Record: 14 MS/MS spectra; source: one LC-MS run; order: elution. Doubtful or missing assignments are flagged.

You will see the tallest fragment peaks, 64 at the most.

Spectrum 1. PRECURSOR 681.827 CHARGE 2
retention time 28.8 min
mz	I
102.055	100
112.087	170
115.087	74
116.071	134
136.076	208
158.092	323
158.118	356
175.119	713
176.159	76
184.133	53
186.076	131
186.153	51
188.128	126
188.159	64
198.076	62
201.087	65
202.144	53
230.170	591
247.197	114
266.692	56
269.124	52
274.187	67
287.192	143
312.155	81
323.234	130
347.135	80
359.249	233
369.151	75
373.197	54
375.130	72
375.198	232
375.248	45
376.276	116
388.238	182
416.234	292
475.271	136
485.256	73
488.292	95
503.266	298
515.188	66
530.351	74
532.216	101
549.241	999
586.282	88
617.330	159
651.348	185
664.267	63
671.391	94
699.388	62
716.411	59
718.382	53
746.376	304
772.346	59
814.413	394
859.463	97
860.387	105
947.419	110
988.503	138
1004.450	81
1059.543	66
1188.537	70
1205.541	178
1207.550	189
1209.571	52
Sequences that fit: {"(tmt)-GESPVDYD(-h2o)GGR": "strong"}
Labelled peaks: 175.12 = y1, 549.24 = y5, 664.27 = y6, 860.39 = y8, 947.42 = y9, 287.19 = b1, 416.23 = b2, 503.27 = b3, 699.39 = b5, 814.41 = b6, 1188.54 = b10, 158.09 = y1-NH3, 369.15 = y4-NH3, 532.22 = y5-NH3, 485.26 = b3-H2O, 388.24 = a2, 475.27 = a3, 671.39 = a5, 312.16 = int. PVD, 375.13 = int. YD(-h2o)GG, 102.06 = imm(E), 112.09 = imm(R-NH3), 136.08 = imm(Y), 230.17 = cleaved tag

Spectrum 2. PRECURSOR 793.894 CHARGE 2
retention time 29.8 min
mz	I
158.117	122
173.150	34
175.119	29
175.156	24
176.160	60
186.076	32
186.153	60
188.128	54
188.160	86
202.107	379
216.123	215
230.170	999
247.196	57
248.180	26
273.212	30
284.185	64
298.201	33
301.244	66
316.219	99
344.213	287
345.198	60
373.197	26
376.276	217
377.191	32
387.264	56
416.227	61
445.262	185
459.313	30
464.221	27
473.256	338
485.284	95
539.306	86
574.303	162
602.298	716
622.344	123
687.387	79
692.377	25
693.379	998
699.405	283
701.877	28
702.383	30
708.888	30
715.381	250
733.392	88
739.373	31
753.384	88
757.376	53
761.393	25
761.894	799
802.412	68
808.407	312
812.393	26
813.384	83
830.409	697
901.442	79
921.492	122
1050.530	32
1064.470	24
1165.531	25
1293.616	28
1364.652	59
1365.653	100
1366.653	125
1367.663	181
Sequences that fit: {"(tmt)-NEELDAM(diox)M(ox)K(tmt)": "strong"}
Labelled peaks: 376.28 = y1, 757.38 = y4, 344.21 = b1, 473.26 = b2, 602.30 = b3, 715.38 = b4, 830.41 = b5, 901.44 = b6, 1064.47 = b7, 459.31 = y2-CH4SO, 622.34 = y3-CH4SO, 693.38 = y4-CH4SO, 808.41 = y5-CH4SO, 921.49 = y6-CH4SO, 1050.53 = y7-CH4SO, 812.39 = b5-H2O, 813.38 = b5-NH3, 316.22 = a1, 445.26 = a2, 574.30 = a3, 687.39 = a4, 802.41 = a5, 761.89 = precursor-CH4SO++, 230.17 = cleaved tag

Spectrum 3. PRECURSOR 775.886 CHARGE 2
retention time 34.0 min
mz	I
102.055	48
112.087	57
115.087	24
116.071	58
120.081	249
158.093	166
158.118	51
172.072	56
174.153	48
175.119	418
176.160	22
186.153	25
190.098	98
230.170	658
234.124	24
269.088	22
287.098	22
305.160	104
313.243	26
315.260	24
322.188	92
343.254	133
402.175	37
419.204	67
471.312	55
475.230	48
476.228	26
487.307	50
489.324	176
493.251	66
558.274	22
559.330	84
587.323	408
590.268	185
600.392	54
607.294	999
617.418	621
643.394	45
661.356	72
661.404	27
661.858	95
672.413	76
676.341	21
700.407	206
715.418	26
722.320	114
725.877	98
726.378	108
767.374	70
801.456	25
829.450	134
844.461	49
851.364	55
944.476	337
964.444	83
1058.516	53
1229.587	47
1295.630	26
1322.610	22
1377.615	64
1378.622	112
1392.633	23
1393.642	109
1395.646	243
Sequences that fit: {"(tmt)-EK(succ)IEDNGNFR": "strong"}
Labelled peaks: 175.12 = y1, 322.19 = y2, 493.25 = y4, 607.29 = y5, 722.32 = y6, 851.36 = y7, 964.44 = y8, 587.32 = b2, 700.41 = b3, 829.45 = b4, 944.48 = b5, 1058.52 = b6, 558.27 = b7++, 1229.59 = b8, 158.09 = y1-NH3, 305.16 = y2-NH3, 419.20 = y3-NH3, 476.23 = y4-NH3, 590.27 = y5-NH3, 559.33 = a2, 672.41 = a3, 801.46 = a4, 767.37 = precursor-NH3++, 172.07 = int. NG, 287.10 = int. DNG, 102.06 = imm(E), 112.09 = imm(R-NH3), 120.08 = imm(F), 230.17 = cleaved tag

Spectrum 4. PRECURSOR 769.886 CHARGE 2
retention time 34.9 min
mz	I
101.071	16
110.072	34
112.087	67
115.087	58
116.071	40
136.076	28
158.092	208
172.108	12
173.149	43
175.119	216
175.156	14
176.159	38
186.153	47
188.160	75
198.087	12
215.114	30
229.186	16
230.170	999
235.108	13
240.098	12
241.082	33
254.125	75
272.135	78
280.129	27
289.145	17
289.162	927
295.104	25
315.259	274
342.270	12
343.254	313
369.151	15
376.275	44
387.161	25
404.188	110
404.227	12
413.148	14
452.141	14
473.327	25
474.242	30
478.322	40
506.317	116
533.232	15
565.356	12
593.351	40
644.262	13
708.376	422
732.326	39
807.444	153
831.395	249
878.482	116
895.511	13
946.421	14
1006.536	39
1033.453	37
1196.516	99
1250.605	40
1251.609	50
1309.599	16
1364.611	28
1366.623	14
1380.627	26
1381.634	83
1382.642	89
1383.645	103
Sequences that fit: {"(tmt)-IYSDVAQEDGGR": "very strong"}
Labelled peaks: 175.12 = y1, 289.16 = y3, 404.19 = y4, 533.23 = y5, 732.33 = y7, 831.40 = y8, 946.42 = y9, 1033.45 = y10, 1196.52 = y11, 343.25 = b1, 506.32 = b2, 593.35 = b3, 708.38 = b4, 807.44 = b5, 878.48 = b6, 1006.54 = b7, 1250.61 = b9, 158.09 = y1-NH3, 215.11 = y2-NH3, 272.14 = y3-NH3, 387.16 = y4-NH3, 644.26 = y6-NH3, 315.26 = a1, 478.32 = a2, 565.36 = a3, 101.07 = imm(Q), 112.09 = imm(R-NH3), 136.08 = imm(Y), 230.17 = cleaved tag, 1251.61 = b9 isotope

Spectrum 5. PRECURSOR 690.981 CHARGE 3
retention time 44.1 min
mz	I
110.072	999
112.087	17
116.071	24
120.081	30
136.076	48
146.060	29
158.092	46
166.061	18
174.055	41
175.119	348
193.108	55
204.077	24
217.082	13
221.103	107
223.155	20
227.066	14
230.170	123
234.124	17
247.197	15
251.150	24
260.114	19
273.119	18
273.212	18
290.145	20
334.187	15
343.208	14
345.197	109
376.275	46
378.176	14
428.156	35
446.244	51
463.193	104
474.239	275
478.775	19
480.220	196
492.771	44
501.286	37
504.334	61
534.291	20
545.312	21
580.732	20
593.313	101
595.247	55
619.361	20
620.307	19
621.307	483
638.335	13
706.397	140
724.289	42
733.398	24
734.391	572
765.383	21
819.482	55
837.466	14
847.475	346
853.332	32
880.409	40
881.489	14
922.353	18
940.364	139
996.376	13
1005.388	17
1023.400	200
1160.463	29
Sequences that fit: {"(tmt)-DEFLLHM(ox)SEEDW(kyn)DR": "strong"}
Labelled peaks: 175.12 = y1, 290.15 = y2, 480.22 = y3, 595.25 = y4, 724.29 = y5, 853.33 = y6, 940.36 = y7, 345.20 = b1, 474.24 = b2, 621.31 = b3, 734.39 = b4, 847.48 = b5, 492.77 = b6++, 158.09 = y1-NH3, 273.12 = y2-NH3, 463.19 = y3-NH3, 922.35 = y7-H2O, 1023.40 = y8-CH4SO, 1160.46 = y9-CH4SO, 446.24 = a2, 593.31 = a3, 706.40 = a4, 819.48 = a5, 217.08 = int. SE, 223.16 = int. LH-CO, 251.15 = int. LH, 110.07 = imm(H), 112.09 = imm(R-NH3), 120.08 = imm(F), 230.17 = cleaved tag

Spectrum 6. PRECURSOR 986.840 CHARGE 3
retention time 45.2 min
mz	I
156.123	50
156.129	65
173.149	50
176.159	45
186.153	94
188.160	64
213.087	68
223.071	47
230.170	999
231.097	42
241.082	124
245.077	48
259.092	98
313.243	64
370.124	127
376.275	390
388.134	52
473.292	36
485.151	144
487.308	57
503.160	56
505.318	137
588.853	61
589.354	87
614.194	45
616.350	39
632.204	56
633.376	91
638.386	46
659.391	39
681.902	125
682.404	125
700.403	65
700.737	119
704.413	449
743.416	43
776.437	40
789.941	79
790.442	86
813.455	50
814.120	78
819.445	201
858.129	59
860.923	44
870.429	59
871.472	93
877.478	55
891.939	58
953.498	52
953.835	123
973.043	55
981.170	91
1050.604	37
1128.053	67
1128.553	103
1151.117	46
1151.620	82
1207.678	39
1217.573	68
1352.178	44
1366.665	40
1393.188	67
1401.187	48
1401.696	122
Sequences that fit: {"(tmt)-GTEDEVEK(succ)YSESVK(tmt)DAQEK(tmt)": "strong"}
Labelled peaks: 376.28 = y1, 505.32 = y2, 633.38 = y3, 704.41 = y4, 819.45 = y5, 588.85 = y6++, 638.39 = y7++, 681.90 = y8++, 789.94 = y10++, 871.47 = y11++, 1217.57 = b8, 1128.05 = b15++, 487.31 = y2-H2O, 616.35 = y3-NH3, 981.17 = precursor-NH3+++, 659.39 = int. SVK(tmt)D, 230.17 = cleaved tag, 589.35 = y6++ isotope, 682.40 = y8++ isotope, 790.44 = y10++ isotope, 1128.55 = b15++ isotope

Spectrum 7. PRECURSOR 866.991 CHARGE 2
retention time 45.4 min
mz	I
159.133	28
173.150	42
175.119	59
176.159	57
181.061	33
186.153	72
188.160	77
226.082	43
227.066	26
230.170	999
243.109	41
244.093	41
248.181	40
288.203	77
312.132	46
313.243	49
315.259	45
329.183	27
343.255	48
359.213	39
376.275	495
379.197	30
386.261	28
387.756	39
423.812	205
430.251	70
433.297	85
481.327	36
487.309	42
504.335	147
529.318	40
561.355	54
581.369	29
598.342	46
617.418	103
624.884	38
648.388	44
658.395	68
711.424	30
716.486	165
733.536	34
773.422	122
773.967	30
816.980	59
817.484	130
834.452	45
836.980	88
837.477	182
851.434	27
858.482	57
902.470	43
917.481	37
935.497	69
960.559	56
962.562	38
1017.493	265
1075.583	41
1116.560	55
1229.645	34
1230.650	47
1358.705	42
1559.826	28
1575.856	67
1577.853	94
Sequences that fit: {"(tmt)-SLK(succ)DEDVLQK(tmt)": "strong"}
Labelled peaks: 376.28 = y1, 504.34 = y2, 617.42 = y3, 716.49 = y4, 960.56 = y6, 1075.58 = y7, 658.40 = b3, 773.42 = b4, 902.47 = b5, 1017.49 = b6, 1116.56 = b7, 1229.65 = b8, 487.31 = y2-NH3, 858.48 = precursor-NH3++, 230.17 = cleaved tag, 1230.65 = b8 isotope

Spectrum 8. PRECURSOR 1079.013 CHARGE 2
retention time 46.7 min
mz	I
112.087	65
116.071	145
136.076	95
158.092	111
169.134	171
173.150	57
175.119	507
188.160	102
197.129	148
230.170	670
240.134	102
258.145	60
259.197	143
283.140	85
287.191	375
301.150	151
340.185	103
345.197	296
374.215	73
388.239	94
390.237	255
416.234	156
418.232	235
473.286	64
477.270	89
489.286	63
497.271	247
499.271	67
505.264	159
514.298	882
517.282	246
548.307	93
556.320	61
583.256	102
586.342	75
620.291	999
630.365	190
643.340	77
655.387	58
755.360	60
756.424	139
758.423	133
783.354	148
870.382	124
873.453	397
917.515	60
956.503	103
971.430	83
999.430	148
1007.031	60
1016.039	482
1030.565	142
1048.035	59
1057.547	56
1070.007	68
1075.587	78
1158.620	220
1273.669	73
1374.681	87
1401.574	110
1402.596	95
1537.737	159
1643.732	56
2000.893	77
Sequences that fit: {"(tmt)-GMSDYSETTAEIEPVE(me)R": "strong"}
Labelled peaks: 175.12 = y1, 514.30 = y4, 643.34 = y5, 756.42 = y6, 956.50 = y8, 1057.55 = y9, 1374.68 = y12, 1537.74 = y13, 287.19 = b1, 418.23 = b2, 505.26 = b3, 620.29 = b4, 783.35 = b5, 870.38 = b6, 999.43 = b7, 1643.73 = b13, 158.09 = y1-NH3, 301.15 = y2-NH3, 497.27 = y4-NH3, 259.20 = a1, 390.24 = a2, 477.27 = a3, 755.36 = a5, 971.43 = a7, 1070.01 = precursor-H2O++, 169.13 = int. PV-CO, 197.13 = int. PV, 340.19 = int. IEP, 112.09 = imm(R-NH3), 136.08 = imm(Y), 230.17 = cleaved tag

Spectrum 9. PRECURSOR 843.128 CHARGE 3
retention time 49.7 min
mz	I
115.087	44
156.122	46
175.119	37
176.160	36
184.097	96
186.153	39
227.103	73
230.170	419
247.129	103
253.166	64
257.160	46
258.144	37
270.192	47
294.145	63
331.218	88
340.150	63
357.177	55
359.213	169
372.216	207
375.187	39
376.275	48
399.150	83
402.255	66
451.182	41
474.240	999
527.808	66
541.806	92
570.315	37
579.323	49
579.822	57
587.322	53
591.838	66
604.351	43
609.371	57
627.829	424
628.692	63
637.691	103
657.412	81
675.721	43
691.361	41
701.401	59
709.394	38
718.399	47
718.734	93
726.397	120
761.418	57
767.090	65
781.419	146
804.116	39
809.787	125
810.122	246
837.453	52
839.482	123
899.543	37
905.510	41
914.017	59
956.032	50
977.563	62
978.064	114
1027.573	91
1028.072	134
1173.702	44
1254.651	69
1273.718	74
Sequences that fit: no peptide assigned

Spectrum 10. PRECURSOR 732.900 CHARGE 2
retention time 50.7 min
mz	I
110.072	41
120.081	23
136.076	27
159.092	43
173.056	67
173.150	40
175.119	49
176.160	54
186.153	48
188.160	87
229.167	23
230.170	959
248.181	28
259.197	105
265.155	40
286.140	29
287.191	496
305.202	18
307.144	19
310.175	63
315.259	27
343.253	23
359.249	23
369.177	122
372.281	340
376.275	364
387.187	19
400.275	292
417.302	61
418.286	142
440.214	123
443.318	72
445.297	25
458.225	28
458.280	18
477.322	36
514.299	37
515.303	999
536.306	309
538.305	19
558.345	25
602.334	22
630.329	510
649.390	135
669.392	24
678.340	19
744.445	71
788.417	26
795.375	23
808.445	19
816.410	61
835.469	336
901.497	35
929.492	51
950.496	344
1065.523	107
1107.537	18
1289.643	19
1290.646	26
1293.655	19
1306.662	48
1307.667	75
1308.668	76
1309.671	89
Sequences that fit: {"(tmt)-GIN(deam)DWLC(cam)K(tmt)": "very strong"}
Labelled peaks: 376.28 = y1, 536.31 = y2, 649.39 = y3, 835.47 = y4, 950.50 = y5, 1065.52 = y6, 287.19 = b1, 400.28 = b2, 515.30 = b3, 630.33 = b4, 816.41 = b5, 929.49 = b6, 359.25 = y1-NH3, 259.20 = a1, 372.28 = a2, 602.33 = a4, 788.42 = a5, 901.50 = a6, 159.09 = imm(W), 230.17 = cleaved tag

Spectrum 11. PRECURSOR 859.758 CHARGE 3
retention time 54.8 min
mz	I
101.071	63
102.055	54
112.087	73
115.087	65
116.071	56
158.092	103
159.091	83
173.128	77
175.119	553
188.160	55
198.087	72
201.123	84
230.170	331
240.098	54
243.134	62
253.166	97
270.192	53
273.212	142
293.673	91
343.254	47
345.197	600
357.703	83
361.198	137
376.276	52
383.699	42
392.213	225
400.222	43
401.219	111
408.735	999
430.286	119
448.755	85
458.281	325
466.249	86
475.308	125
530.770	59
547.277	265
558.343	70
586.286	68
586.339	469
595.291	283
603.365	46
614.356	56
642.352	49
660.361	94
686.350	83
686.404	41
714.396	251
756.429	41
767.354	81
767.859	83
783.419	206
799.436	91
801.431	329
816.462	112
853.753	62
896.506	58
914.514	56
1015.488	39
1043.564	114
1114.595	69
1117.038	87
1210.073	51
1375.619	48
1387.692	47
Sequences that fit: {"(tmt)-DLQQSIEAASDEEDLRWWR with an M+1 precursor": "very strong"}
Labelled peaks: 175.12 = y1, 361.20 = y2, 547.28 = y3, 816.46 = y5, 408.74 = y5++, 466.25 = y6++, 530.77 = y7++, 595.29 = y8++, 767.35 = y12++, 345.20 = b1, 458.28 = b2, 586.34 = b3, 714.40 = b4, 801.43 = b5, 914.51 = b6, 1043.56 = b7, 1114.60 = b8, 1387.69 = b11, 1015.49 = b16++, 158.09 = y1-NH3, 686.35 = y4-NH3, 799.44 = y5-NH3, 400.22 = y5-NH3++, 586.29 = y8-H2O++, 783.42 = b5-H2O, 896.51 = b6-H2O, 430.29 = a2, 558.34 = a3, 686.40 = a4, 853.75 = precursor-NH3+++, 173.13 = int. SI-CO, 201.12 = int. SI, 243.13 = int. IE, 270.19 = int. LR, 642.35 = int. LRWW, 101.07 = imm(Q), 102.06 = imm(E), 112.09 = imm(R-NH3), 159.09 = imm(W), 230.17 = cleaved tag, 767.86 = y12++ isotope

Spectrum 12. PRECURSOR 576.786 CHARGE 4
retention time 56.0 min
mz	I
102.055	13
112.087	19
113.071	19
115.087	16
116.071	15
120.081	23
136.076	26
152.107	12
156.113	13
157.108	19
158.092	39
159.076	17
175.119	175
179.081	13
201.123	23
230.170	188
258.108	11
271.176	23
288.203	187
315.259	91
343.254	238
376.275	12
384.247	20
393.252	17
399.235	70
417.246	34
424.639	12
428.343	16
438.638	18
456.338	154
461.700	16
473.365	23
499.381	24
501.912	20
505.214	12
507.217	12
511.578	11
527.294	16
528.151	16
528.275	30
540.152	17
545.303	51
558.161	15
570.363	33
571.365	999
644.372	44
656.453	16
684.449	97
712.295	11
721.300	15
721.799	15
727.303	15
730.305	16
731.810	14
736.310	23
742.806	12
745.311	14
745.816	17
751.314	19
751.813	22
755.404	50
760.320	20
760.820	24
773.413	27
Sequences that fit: {"(tmt)-IIDITGGGSFSSEEVQELR + a calcium ion in place of two protons (+37.947 Da) (site open)": "strong"}
Labelled peaks: 175.12 = y1, 288.20 = y2, 417.25 = y3, 545.30 = y4, 644.37 = y5, 773.41 = y6, 731.81 = y13++, 760.32 = y14++, 343.25 = b1, 456.34 = b2, 571.37 = b3, 684.45 = b4, 157.11 = y1-H2O, 158.09 = y1-NH3, 271.18 = y2-NH3, 399.24 = y3-H2O, 527.29 = y4-H2O, 528.28 = y4-NH3, 755.40 = y6-H2O, 461.70 = y7-H2O++, 505.21 = y8-H2O++, 751.31 = y14-H2O++, 751.81 = y14-NH3++, 315.26 = a1, 428.34 = a2, 656.45 = a4, 159.08 = int. TG, 258.11 = int. QE, 102.06 = imm(E), 112.09 = imm(R-NH3), 120.08 = imm(F), 230.17 = cleaved tag, 760.82 = y14++ isotope

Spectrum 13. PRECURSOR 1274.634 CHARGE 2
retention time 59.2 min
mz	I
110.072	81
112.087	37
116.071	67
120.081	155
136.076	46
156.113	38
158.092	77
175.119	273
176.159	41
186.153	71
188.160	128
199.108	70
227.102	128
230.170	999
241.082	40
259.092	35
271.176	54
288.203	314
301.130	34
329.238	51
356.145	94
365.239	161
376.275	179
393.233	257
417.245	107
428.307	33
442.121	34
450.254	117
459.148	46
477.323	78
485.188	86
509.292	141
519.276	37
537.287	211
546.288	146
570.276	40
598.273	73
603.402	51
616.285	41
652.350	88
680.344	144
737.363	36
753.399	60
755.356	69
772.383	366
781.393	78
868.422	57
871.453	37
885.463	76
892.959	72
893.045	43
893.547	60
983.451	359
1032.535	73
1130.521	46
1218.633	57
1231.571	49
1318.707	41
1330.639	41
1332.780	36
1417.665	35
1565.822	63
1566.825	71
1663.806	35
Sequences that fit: {"(tmt)-YGSE(me)TSDFTVSVFIPEEELR": "strong"}
Labelled peaks: 175.12 = y1, 288.20 = y2, 417.25 = y3, 546.29 = y4, 772.38 = y6, 885.46 = y7, 1032.54 = y8, 1218.63 = y10, 1565.82 = y13, 393.23 = b1, 450.25 = b2, 537.29 = b3, 680.34 = b4, 781.39 = b5, 868.42 = b6, 983.45 = b7, 1130.52 = b8, 1231.57 = b9, 1330.64 = b10, 1417.67 = b11, 1663.81 = b13, 158.09 = y1-NH3, 271.18 = y2-NH3, 755.36 = y6-NH3, 519.28 = b3-H2O, 365.24 = a1, 509.29 = a3, 652.35 = a4, 753.40 = a5, 199.11 = int. PE-CO, 227.10 = int. PE, 241.08 = int. EE-H2O, 259.09 = int. EE, 356.15 = int. PEE, 485.19 = int. PEEE, 598.27 = int. PEEEL, 112.09 = imm(R-NH3), 120.08 = imm(F), 136.08 = imm(Y), 230.17 = cleaved tag, 1566.83 = y13 isotope

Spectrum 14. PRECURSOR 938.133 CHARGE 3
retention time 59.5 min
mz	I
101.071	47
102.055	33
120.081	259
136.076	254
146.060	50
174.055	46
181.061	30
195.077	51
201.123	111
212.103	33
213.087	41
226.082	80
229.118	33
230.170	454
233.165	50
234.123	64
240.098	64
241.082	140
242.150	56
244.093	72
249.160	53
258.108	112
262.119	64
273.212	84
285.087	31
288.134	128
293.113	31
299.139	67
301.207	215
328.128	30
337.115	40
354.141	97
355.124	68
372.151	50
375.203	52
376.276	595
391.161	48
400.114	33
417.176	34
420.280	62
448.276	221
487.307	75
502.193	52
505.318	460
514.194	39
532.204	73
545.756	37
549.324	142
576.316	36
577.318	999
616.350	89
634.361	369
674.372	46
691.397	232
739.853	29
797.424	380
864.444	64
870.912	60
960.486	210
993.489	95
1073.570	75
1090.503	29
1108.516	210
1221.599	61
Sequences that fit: {"(tmt)-AFEPW(kyn)EDIQENFLYYEEK(tmt)": "strong"}
Labelled peaks: 376.28 = y1, 505.32 = y2, 634.36 = y3, 797.42 = y4, 960.49 = y5, 1073.57 = y6, 301.21 = b1, 448.28 = b2, 577.32 = b3, 674.37 = b4, 864.44 = b5, 993.49 = b6, 1108.52 = b7, 1221.60 = b8, 487.31 = y2-H2O, 616.35 = y3-H2O, 1090.50 = b7-H2O, 273.21 = a1, 420.28 = a2, 549.32 = a3, 201.12 = int. DI-CO, 226.08 = int. EN-H2O, 229.12 = int. DI, 234.12 = int. NF-CO, 240.10 = int. QE-H2O, 242.15 = int. IQ, 244.09 = int. EN, 258.11 = int. QE, 262.12 = int. NF, 288.13 = int. PW(kyn), 293.11 = int. YE, 354.14 = int. QEN-H2O, 372.15 = int. QEN, 375.20 = int. NFL, 391.16 = int. ENF, 417.18 = int. EPW(kyn), 532.20 = int. PW(kyn)ED, 101.07 = imm(Q), 102.06 = imm(E), 120.08 = imm(F), 136.08 = imm(Y), 230.17 = cleaved tag

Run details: The specimen is from Mus musculus. Recorded for this sample: strain: C57BL/6 background; material: tibialis anterior muscle; health: mixed: healthy and Duchenne muscular dystrophy models; time: 16 weeks of age; multiplexed genotypes: wild type, mdx, mdx52 (3 mice each); fraction: IEF fraction 14. Protease used: trypsin. MS instrument: Q Exactive | fragmentation: HCD.